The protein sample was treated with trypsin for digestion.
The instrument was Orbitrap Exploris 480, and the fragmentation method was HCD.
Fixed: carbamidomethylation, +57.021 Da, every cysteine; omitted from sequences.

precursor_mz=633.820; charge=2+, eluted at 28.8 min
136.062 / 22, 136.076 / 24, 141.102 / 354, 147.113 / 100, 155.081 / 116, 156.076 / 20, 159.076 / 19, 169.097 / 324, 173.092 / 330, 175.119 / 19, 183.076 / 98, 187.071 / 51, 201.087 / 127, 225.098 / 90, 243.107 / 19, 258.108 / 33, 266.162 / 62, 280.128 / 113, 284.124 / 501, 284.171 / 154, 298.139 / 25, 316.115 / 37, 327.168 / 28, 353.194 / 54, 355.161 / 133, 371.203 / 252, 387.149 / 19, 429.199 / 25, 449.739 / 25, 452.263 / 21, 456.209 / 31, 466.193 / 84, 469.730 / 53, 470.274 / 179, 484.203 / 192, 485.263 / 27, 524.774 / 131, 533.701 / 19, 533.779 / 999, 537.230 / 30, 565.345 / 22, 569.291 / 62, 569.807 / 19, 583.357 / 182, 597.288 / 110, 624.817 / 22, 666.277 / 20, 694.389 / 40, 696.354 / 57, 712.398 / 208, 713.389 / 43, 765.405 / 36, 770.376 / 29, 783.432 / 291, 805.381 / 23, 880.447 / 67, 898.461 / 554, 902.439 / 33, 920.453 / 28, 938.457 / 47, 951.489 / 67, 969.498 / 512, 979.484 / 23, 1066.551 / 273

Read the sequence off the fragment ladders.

A neutral mass of 1265.625 Da follows from the precursor at m/z 633.820 with charge 2+.

y series (read from the C-terminus; start 19.018, water plus a proton):
y1 147.113: +128.095 = K
y2 284.171: +137.058 = H
y3 371.203: +87.032 = S
y4 470.274: +99.071 = V
y5 583.357: +113.083 = L/I
y6 712.398: +129.041 = E
y7 783.432: +71.034 = A
y8 898.461: +115.029 = D
y9 969.498: +71.037 = A
y10 1066.551: +97.053 = P
The whole peptide (MH+) lies 200.08 above the last y ion, matching a gap (could be A + E, in either order)

b series, N-terminal residue first, counted from a proton (1.007):
b2 201.087: +200.080 = a gap (could be A + E, in either order)
b3 298.139: +97.052 = P
b ion 484.203: +186.064 = a gap (could be W, or A + D, or E + G, in either order)

So far the sequence reads <200.080>PADAELVSHK, with masses in place of the unread parts. Read L as L or I.

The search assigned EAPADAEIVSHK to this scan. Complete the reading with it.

Gap 200.080 -> EA (200.080)
Whole peptide: calculated 1265.625 Da, measured 1265.625.

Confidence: 0.99
Peaks accounted for: y10^2 = 533.779, y8 = 898.461, y9 = 969.498, int. PAD = 284.124, int. AP-CO = 141.102, a2 = 173.092, int. AP = 169.097, y7 = 783.432, y10 = 1066.551, y3 = 371.203, y6 = 712.398, b5 = 484.203, y5 = 583.357, y4 = 470.274, y2 = 284.171, int. APAD = 355.161, y10-H2O^2 = 524.774, b2 = 201.087, b3-H2O = 280.128, int. PADAEI = 597.288, y1 = 147.113, b2-H2O = 183.076, int. SH = 225.098, b5-H2O = 466.193, y8-H2O = 880.447, y9-H2O = 951.489, y2-H2O = 266.162, y3-H2O = 353.194, int. AD = 187.071, y6-H2O = 694.389, int. DAE = 316.115, int. ADA = 258.108, a5 = 456.209, b6-H2O = 537.230, y8^2 = 449.739, b3 = 298.139, int. DAEI = 429.199, precursor-H2O^2 = 624.817, y5-H2O = 565.345, y4-H2O = 452.263, b7-H2O = 666.277, int. ADAE = 387.149, int. AD-CO = 159.076